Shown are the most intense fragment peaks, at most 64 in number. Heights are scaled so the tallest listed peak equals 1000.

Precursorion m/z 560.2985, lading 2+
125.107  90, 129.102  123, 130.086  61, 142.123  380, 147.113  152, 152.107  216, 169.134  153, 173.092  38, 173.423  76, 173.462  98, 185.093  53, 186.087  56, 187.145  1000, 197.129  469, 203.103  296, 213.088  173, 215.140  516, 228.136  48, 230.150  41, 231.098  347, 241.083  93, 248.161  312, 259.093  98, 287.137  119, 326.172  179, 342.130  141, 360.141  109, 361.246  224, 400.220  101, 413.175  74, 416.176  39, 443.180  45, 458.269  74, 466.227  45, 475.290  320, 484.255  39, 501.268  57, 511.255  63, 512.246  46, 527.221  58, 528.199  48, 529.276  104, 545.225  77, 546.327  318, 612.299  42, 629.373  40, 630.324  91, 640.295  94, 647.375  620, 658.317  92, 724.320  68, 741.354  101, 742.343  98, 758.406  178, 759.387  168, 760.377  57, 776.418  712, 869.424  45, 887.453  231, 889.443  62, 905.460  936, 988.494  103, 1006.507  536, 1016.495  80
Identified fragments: {"a2": 187.145, "y8": 905.460, "y7": 776.418, "y6": 647.375, "y9": 1006.507, "b2": 215.140, "b2-H2O": 197.129, "internal-TE": 231.098, "y4": 475.290, "y5": 546.327, "y2": 248.161, "internal-TE-CO": 203.103, "y8-H2O": 887.453, "y3": 361.246, "b3-H2O": 326.172, "y7-H2O": 758.406, "internal-TE-H2O": 213.088, "y7-NH3": 759.387, "y1": 147.113, "internal-TEE-H2O": 342.130, "y1-H2O": 129.102, "internal-TAN": 287.137, "internal-TEE": 360.141, "y9-H2O": 988.494, "internal-TANL": 400.220, "internal-EE": 259.093, "internal-EE-H2O": 241.083, "y1-NH3": 130.086, "internal-AN": 186.087, "internal-NL": 228.136, "y2-H2O": 230.150, "internal-ETAN": 416.176, "internal-TA": 173.092}
Likeliest peptide: LTEETANLTK
Conf.: 99%
Chemical formula: C47H82N12O19
Theoretical neutral mass: 1118.5819 Da
Share of listed intensity explained: 77%
Bond coverage: 9 of 9

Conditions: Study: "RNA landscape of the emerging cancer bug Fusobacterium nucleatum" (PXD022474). The origin of the sample is Fusobacterium nucleatum subsp. nucleatum ATCC 23726. Recorded for this sample: strain: ATCC 23726. Enzymatic digestion was performed using trypsin. MS2 spectra: HCD, acquired on Orbitrap Fusion.